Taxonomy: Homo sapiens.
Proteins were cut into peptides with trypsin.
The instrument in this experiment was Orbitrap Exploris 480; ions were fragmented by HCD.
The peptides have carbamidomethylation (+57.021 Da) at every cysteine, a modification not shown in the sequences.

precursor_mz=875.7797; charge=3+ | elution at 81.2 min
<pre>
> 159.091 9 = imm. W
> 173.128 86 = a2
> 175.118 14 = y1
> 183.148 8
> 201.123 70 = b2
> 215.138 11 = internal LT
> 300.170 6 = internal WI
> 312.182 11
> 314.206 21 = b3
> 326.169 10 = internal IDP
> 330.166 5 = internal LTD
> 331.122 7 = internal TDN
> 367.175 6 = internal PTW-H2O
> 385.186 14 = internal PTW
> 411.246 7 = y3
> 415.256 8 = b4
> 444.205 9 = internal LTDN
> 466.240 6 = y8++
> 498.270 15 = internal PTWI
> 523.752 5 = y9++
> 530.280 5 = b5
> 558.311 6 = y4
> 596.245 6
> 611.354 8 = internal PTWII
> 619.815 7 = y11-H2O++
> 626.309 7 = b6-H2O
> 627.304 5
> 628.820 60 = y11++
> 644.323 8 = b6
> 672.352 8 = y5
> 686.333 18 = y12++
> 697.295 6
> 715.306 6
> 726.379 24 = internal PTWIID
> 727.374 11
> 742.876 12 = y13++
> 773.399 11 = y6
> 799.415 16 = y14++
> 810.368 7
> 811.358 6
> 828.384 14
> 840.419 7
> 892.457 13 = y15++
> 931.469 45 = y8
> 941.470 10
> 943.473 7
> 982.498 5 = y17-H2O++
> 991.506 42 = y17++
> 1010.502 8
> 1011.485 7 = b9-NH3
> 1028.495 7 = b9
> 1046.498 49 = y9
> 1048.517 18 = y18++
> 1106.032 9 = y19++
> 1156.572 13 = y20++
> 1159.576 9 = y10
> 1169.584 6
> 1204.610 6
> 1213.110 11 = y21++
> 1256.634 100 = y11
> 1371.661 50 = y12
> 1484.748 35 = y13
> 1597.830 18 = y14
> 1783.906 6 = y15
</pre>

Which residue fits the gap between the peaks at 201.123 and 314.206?
Observed difference: 113.083. Matching residue: leucine or isoleucine (L/I). Residue mass: 113.084.

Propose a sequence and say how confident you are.
SILTDNPTWIIDPIDGTTNFVHR
Assignment confidence: 99%

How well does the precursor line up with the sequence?
Theoretical m/z 875.7818; mass error -2.4 ppm.

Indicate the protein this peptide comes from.
Inositol monophosphatase 1 (IMPA1, P29218), residues 79 to 101.